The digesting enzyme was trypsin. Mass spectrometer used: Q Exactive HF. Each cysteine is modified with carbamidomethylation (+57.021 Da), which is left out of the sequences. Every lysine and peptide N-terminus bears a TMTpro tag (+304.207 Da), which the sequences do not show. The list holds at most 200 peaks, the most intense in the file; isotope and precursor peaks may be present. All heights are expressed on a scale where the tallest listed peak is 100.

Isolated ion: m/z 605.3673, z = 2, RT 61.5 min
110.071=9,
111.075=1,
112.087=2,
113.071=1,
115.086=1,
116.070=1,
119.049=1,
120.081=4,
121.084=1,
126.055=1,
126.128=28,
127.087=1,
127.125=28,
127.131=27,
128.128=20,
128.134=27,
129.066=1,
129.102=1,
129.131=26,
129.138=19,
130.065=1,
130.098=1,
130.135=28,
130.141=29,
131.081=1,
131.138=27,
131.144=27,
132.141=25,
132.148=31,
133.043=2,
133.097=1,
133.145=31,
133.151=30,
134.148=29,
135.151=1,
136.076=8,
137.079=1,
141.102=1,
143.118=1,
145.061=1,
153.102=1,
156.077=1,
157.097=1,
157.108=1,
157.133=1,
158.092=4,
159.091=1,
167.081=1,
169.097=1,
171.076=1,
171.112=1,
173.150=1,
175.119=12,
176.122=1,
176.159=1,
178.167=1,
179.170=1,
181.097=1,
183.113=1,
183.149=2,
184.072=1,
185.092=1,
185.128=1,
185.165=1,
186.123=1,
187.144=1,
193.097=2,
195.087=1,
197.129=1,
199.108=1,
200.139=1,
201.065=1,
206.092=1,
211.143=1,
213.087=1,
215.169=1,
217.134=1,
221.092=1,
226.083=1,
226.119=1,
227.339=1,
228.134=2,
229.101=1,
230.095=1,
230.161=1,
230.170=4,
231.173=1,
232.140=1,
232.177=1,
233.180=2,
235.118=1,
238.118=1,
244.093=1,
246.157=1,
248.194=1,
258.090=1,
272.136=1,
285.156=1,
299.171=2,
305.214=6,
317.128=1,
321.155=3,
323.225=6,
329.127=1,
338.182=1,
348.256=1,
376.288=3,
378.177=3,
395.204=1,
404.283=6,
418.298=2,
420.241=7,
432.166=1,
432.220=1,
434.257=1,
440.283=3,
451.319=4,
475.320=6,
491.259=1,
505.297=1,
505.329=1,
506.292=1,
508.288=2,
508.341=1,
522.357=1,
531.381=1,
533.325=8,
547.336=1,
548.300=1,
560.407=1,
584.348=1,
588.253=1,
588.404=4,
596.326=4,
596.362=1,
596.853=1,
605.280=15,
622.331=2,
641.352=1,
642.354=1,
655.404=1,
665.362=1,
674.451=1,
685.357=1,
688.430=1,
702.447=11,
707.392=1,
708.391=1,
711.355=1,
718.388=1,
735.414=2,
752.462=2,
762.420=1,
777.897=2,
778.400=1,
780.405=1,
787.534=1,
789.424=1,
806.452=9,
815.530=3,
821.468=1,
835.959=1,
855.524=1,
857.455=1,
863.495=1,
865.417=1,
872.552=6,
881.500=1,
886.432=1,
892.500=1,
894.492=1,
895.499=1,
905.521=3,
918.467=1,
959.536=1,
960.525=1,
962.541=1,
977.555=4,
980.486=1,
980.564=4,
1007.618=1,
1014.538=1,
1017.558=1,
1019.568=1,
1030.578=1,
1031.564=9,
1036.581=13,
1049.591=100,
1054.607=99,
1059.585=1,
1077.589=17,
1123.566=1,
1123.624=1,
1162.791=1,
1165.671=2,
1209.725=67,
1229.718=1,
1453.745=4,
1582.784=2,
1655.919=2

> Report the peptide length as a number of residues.
It contains 8 residues.

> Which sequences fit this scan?
VAINLGYR [99%]

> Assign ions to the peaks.
precursor (1209.725) | reporter ion (132.148) | reporter ion (133.145) | reporter ion (133.151) | reporter ion (130.141) | reporter ion (134.148) | reporter ion (130.135) | reporter ion (127.125) | reporter ion (126.128) | reporter ion (131.138) | reporter ion (131.144) | reporter ion (127.131) | reporter ion (128.134) | reporter ion (129.131) | reporter ion (132.141) | reporter ion (128.128) | reporter ion (129.138) | y1 (175.119) | b4 (702.447) | y7 (806.452) | immonium Y (136.076) | b2 (475.320) | b1 (404.283) | cleaved tag (305.214) | b6 (872.552) | b3 (588.404) | y1-17 (158.092) | b5 (815.530) | y3-17 (378.177) | a1 (376.288) | y2-17 (321.155) | y4 (508.288) | y6 (735.414) | y5 (622.331) | immonium R-17 (112.087) | y3 (395.204) | y4-17 (491.259) | precursor-18^2 (596.362) | y2 (338.182) | b6-17 (855.524) | precursor-17^2 (596.853) | y7-17 (789.424) | a4 (674.451) | a5 (787.534) | y1-18 (157.108) | immonium Y 13C (137.079) | a3 (560.407) | y6-17 (718.388) | y1 13C (176.122) | reporter ion (135.151)

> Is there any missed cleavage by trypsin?
The peptide contains none.

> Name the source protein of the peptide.
1,5-anhydro-D-fructose reductase (Akr1e2, Q5U1Y4), residues 25 to 32.

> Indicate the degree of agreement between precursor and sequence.
Expected m/z 605.3674; deviation -0.1 ppm.